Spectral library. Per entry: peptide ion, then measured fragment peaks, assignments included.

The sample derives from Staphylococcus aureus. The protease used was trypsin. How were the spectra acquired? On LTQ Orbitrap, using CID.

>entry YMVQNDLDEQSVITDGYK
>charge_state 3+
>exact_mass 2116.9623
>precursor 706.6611
        mz norm. int.      label
--------------------------------
   394.180        6.2         b3
   482.225       11.6         y4
   503.225        7.0
   522.239        8.2         b4
   554.737        6.0
   555.236        6.3
   583.273       39.1         y5
   618.766        7.5
   619.266        9.0
   636.282        6.0         b5
   644.251       14.4
   653.275       34.9
   653.777       64.6
   662.280       22.3
   662.783       34.2
   666.289       23.3
   684.323        6.1
   690.356       12.3
   694.804        6.2
   694.989        8.8
   695.319       31.7
   696.357      100.0         y6
   728.344        6.7
   737.326       12.6
   768.355        9.3
   768.857       20.7
   777.390       10.3
   795.425       26.2         y7
   799.375        5.9
   819.381       16.7
   864.393       11.2         b7
   882.457       26.7         y8
   903.933       13.0  y16-NH3++
   938.922       53.5
   979.421       10.5         b8
   986.937        8.2
  1109.465        6.6
  1237.523        6.3
  1305.541       15.5    b11-H2O
  1306.545       32.7
P(correct): 99%

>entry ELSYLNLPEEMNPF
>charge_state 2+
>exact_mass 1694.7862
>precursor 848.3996
        mz norm. int.      label
--------------------------------
   242.358        1.7
   263.139        5.3         y2
   377.183        2.8         y3
   475.221        2.7     b4-H2O
   584.200        2.6
   601.228        4.4 internal PEEMN
   606.315        5.2         b5
   637.263        2.0         y5
   656.740        1.7
   702.351        3.1     b6-H2O
   703.333        2.2     b6-NH3
   720.358        8.3         b6
   759.381        3.0
   759.715        3.3
   798.406        2.8
   812.820        3.5
   815.428       11.0     b7-H2O
   816.415       32.3     b7-NH3
   830.835        7.3
   831.880        2.1
   833.354        3.2
   833.440       50.4         b7
   839.392        2.7 prec-H2O++
   839.887        4.2 prec-NH3++
   855.077        2.3
   863.360      100.0         y7
   914.574        1.9
   976.443       16.0         y8
  1059.543        2.9         b9
  1070.050        2.3
  1090.486        9.7         y9
  1107.543        2.3
  1136.929        2.2
  1188.580        2.9        b10
  1203.569        4.1        y10
  1319.620       10.2        b11
  1345.032        1.9
  1416.633        5.0    b12-NH3
  1433.661       33.8        b12
  1563.316        2.1
P(correct): 99%